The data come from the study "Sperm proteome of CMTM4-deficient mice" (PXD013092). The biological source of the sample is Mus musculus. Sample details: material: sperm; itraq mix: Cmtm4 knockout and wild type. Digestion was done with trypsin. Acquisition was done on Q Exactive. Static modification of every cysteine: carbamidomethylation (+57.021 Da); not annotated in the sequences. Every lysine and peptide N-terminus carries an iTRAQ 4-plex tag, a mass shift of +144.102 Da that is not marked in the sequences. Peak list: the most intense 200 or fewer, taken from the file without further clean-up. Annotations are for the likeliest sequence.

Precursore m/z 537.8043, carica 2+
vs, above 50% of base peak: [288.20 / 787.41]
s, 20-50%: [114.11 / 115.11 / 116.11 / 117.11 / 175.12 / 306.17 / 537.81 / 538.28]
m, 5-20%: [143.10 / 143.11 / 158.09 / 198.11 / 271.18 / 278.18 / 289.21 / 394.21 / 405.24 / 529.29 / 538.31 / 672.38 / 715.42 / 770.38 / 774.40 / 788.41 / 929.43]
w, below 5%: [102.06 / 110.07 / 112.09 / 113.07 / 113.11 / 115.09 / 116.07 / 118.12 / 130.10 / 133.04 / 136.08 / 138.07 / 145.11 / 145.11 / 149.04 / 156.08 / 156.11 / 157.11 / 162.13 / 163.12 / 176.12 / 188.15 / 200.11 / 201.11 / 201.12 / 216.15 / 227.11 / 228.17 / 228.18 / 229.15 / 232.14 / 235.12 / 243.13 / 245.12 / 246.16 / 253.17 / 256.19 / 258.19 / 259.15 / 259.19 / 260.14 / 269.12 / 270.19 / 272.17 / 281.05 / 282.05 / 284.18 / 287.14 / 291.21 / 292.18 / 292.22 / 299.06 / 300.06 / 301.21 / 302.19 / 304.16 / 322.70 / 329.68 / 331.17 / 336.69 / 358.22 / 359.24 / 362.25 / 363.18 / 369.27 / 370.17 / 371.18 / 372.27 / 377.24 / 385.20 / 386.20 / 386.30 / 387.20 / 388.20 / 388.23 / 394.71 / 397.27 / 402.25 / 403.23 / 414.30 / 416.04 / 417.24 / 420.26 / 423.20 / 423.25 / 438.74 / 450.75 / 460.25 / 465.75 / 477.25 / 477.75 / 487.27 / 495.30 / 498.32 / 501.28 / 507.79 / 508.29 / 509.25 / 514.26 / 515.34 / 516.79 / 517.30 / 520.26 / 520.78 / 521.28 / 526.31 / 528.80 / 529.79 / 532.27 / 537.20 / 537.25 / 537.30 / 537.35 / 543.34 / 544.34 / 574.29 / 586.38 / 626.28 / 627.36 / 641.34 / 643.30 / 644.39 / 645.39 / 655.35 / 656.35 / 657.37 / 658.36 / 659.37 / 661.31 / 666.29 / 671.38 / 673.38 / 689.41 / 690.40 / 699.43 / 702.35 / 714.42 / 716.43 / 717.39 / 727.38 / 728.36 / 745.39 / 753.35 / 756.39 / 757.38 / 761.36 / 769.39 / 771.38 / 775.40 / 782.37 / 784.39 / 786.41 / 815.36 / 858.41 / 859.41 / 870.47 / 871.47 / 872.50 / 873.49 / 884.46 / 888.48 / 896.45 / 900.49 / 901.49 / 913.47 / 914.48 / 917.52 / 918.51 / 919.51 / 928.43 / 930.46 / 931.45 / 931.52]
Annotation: 288.20 y2, 787.41 b5, 114.11 reporter, 115.11 reporter, 537.81 parent²⁺, 175.12 y1, 117.11 reporter, 116.11 reporter, 788.41 b5 isotope, 529.29 parent-NH3²⁺, 394.21 b5²⁺, 770.38 b5-NH3, 538.31 parent²⁺ isotope, 672.38 b4, 289.21 y2 isotope, 158.09 y1-NH3, 271.18 y2-NH3, 774.40 y6, 145.11 cleaved tag, 543.34 b3, 529.79 parent-NH3²⁺ isotope, 644.39 a4, 526.31 b3-NH3, 655.35 b4-NH3, 394.71 b5²⁺ isotope, 900.49 b6, 771.38 b5-NH3 isotope, 643.30 y5-H2O, 112.09 immonium R-NH3, 532.27 y4, 661.31 y5, 775.40 y6 isotope, 397.27 b2-NH3, 515.34 a3, 872.50 a6, 403.23 y3, 176.12 y1 isotope, 157.11 y1-H2O, 673.38 b4 isotope, 301.21 b1, 414.30 b2, 769.39 b5-H2O, 336.69 b4²⁺, 270.19 y2-H2O, 901.49 b6 isotope, 528.80 parent-H2O²⁺, 656.35 b4-NH3 isotope, 386.20 y3-NH3, 102.06 immonium E, 386.30 a2, 757.38 y6-NH3, 450.75 b6²⁺, 385.20 b5-H2O²⁺, 243.13 internal LE, 514.26 y4-H2O, 756.39 y6-H2O, 118.12 reporter isotope, 645.39 a4 isotope
Suggested sequence: RLEEDLR (confident)
PTMs: only the fixed ones; Molecular formula: C42[13C]3H79N14[15N]O15; Theoretical neutral mass: 1073.5951 Da; Precursor mass error: -1.0 ppm; Cleavages seen: 6 of 6; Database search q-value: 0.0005; Source protein: Tektin-2 (Tekt2, Q922G7); Protein's organism: Mus musculus; Precursor neutral mass: 1073.594 Da; Order taken from the database: none